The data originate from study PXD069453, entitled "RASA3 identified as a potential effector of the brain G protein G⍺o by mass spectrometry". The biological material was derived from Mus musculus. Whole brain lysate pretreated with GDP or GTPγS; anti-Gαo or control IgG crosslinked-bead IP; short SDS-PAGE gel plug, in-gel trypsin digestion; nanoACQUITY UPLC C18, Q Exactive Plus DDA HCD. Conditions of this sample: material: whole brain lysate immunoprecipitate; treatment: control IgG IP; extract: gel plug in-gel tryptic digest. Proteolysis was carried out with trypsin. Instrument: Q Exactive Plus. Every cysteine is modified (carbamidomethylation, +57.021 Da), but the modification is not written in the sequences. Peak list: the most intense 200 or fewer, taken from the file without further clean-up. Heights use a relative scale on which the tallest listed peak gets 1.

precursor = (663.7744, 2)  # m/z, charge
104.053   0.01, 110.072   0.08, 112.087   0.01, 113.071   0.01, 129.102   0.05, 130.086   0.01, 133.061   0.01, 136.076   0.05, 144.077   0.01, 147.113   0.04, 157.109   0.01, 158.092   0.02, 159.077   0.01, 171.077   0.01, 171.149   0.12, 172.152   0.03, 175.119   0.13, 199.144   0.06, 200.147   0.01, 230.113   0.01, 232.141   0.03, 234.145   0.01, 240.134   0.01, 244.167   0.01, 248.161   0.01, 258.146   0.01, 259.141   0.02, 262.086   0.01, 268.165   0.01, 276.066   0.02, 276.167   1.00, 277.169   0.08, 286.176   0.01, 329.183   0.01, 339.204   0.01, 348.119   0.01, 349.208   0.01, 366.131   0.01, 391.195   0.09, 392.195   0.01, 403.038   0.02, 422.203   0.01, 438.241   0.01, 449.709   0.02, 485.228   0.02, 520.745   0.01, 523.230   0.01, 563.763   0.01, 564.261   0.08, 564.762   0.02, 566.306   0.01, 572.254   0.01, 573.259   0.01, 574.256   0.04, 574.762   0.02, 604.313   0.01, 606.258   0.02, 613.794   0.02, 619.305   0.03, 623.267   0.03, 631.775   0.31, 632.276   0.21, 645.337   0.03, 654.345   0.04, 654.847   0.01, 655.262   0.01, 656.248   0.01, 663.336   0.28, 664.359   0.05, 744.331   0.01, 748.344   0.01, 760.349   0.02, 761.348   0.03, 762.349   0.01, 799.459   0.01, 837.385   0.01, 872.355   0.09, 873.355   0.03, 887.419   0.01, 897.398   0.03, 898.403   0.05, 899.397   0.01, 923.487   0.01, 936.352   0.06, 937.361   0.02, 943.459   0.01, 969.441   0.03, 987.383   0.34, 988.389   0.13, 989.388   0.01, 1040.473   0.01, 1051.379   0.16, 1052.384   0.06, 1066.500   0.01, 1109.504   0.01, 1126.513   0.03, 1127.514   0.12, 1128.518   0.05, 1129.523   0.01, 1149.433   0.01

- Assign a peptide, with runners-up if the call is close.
  DCM(+15.99)RELDDTR
Assignment confidence: 99%

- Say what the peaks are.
  175.119 y1, 276.167 y2, 391.195 y3, 619.305 y5, 748.344 y6, 606.258 y9^2, 276.066 b2, 936.352 b7, 1051.379 b8, 157.109 y1-H2O, 158.092 y1-NH3, 259.141 y2-NH3, 887.419 y7-NH3, 872.355 b7-CH4SO, 987.383 b8-CH4SO, 631.775 p-CH4SO^2, 655.262 p-NH3^2, 104.053 immonium M, 112.087 immonium R-NH3, 277.169 y2 M+1, 392.195 y3 M+1, 632.276 p-CH4SO^2 M+1, 873.355 b7-CH4SO M+1, 937.361 b7 M+1, 988.389 b8-CH4SO M+1, 989.388 b8-CH4SO M+2, 1052.384 b8 M+1

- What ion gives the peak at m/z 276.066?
  The peak at m/z 276.066 is b2: the first 2 residues (DC), charge 1+.

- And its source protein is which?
  Myosin-9 (Myh9, Q8VDD5), residues 1649 to 1658.

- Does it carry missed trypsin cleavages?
  1 left uncut: after R4.

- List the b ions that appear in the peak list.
  b2, b7 and b8.